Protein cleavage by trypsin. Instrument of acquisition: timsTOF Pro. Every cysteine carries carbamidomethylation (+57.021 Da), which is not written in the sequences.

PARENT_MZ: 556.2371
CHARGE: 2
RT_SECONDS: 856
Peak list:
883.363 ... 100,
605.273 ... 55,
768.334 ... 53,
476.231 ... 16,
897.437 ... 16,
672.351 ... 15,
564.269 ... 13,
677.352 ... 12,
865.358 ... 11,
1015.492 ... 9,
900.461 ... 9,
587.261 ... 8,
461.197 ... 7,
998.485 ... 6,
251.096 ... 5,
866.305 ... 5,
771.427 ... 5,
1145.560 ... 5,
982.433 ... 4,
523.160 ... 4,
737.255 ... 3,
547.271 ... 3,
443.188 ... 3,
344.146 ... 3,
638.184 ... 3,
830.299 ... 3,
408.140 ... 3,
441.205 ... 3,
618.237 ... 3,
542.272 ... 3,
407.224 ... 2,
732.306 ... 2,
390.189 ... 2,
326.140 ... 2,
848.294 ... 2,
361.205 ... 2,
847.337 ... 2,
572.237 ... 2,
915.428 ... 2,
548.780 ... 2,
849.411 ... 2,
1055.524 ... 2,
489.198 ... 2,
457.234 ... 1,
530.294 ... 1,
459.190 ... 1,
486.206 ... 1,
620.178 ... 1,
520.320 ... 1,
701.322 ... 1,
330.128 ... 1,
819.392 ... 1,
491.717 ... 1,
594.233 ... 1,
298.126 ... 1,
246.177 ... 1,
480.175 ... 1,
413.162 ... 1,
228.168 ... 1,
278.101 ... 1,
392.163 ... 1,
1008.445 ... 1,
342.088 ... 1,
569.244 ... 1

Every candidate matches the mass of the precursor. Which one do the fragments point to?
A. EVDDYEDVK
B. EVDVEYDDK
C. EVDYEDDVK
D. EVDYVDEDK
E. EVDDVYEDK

(C)

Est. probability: 99%
Annotated peaks:
883.363 → y7+
605.273 → y5+
768.334 → y6+
476.231 → y4+
865.358 → y7-H2O+
587.261 → y5-H2O+
866.305 → b7+
982.433 → y8+
523.160 → internal-DYED
344.146 → b3+
408.140 → internal-DYE
618.237 → b5-H2O+
848.294 → b7-H2O+
361.205 → y3+
489.198 → b4-H2O+
330.128 → internal-DDV
491.717 → y8++
246.177 → y2+
228.168 → y2-H2O+